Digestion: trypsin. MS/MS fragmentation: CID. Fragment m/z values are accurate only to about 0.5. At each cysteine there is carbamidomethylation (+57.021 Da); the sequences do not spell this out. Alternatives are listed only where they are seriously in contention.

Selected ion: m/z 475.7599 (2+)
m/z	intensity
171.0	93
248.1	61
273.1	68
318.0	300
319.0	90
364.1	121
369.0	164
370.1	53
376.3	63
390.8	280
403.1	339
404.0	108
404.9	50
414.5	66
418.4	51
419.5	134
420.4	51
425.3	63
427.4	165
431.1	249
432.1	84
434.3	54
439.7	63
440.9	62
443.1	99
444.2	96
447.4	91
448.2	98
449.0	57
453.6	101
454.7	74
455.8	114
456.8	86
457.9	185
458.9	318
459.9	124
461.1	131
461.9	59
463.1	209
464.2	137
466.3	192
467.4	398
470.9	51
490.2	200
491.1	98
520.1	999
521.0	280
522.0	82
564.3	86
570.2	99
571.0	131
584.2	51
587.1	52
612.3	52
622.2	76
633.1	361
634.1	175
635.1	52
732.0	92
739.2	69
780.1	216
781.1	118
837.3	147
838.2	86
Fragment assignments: 171.0 = b2+; 318.0 = b3+; 364.1 = y3+; 390.8 = y7++; 431.1 = b4+; 432.1 = b4+ isotope; 463.1 = y4+; 520.1 = y5+; 521.0 = y5+ isotope; 587.1 = b6+; 633.1 = y6+; 634.1 = y6+ isotope; 780.1 = y7+; 781.1 = y7+ isotope; 837.3 = y8+; 838.2 = y8+ isotope
Peptide call: IGFLGVCGK - 0.99
Precursor mass error: -0.3 ppm | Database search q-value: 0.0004 | Measured neutral mass: 949.505 Da | Order not shown by the fragments: C7-K9